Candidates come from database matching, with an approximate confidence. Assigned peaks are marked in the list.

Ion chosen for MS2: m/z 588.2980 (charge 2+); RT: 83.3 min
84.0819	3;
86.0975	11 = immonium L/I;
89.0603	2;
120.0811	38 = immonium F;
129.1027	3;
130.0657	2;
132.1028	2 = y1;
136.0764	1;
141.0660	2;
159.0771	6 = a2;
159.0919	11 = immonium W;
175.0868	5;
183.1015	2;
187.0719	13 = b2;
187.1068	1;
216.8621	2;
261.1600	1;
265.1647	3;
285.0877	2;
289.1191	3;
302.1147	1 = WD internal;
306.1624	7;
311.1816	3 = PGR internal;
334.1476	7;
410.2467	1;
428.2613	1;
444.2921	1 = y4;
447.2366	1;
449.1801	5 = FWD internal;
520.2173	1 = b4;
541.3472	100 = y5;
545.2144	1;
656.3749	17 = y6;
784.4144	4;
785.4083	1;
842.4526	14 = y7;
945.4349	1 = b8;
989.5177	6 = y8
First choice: GEFWDPGRVI
ID confidence: near certain, 99%
Calculated mass: 1174.5771 Da
Intensity explained: 81%
From protein: CD109 antigen (CD109, Q6YHK3)
Residues: 1025-1034
Protein's organism: Homo sapiens
Stretches of unproven order: G1-E2, G7-R8

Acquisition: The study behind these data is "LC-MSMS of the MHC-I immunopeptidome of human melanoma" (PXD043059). Taxon: Homo sapiens. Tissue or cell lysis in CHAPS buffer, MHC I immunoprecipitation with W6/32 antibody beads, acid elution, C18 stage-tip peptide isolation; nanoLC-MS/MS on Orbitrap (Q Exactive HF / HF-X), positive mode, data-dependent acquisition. Sample details: extract: MHC class I immunoprecipitated peptides. The samples were not digested with a protease.